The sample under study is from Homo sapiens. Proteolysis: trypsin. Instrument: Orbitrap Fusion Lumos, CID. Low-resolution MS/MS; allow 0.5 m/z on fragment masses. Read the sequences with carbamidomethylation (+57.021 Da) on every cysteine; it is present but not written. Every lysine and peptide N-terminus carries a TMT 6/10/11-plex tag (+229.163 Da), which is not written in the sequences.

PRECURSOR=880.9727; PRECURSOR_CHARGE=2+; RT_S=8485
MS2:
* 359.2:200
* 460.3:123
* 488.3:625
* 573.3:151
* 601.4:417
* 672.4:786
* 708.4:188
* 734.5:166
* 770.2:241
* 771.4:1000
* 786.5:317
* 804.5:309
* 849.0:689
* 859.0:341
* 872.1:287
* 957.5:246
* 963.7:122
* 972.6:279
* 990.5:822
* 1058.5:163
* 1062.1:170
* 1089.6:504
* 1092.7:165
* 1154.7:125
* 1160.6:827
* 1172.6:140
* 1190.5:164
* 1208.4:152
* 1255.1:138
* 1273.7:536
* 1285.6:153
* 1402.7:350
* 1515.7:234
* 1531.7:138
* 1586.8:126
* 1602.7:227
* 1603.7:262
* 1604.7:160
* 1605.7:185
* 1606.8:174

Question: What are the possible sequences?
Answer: EEIAVWTNLTEAR (0.99)

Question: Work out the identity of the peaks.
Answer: {"804.5": "y7", "990.5": "y8", "1089.6": "y9", "1160.6": "y10", "1273.7": "y11", "1402.7": "y12", "359.2": "b1", "488.3": "b2", "601.4": "b3", "672.4": "b4", "771.4": "b5", "957.5": "b6", "1058.5": "b7", "1172.6": "b8", "1285.6": "b9", "1515.7": "b11", "1586.8": "b12", "972.6": "y8-18", "1154.7": "b8-18", "460.3": "a2", "573.3": "a3", "872.1": "precursor-18^2+"}